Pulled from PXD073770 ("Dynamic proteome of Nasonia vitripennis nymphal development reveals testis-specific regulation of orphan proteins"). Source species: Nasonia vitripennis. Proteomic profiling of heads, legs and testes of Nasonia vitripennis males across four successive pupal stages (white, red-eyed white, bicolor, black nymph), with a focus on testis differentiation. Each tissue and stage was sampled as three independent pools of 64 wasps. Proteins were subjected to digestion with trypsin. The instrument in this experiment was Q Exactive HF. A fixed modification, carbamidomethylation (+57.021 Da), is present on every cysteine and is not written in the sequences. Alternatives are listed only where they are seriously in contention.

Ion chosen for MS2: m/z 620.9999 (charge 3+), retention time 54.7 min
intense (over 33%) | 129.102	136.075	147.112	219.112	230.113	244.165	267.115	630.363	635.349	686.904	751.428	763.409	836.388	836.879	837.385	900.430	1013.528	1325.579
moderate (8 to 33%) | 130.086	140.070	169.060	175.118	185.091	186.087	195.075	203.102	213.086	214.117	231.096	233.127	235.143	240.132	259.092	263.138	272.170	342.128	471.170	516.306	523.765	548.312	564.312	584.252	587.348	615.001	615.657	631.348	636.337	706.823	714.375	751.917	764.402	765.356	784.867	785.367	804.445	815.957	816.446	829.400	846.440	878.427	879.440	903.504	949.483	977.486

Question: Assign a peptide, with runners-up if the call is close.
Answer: ETEEIVEKVAEKVTEK
Conf.: 99%

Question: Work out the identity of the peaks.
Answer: 129.102 (y1-H2O), 130.086 (y1-NH3), 147.112 (y1), 203.102 (a2), 213.086 (b2-H2O), 231.096 (b2), 342.128 (b3-H2O), 471.170 (b4-H2O), 516.306 (y9++), 584.252 (b5-H2O), 615.001 (precursor-H2O+++), 630.363 (y11++), 686.904 (y12++), 751.428 (y13++), 804.445 (y7), 903.504 (y8)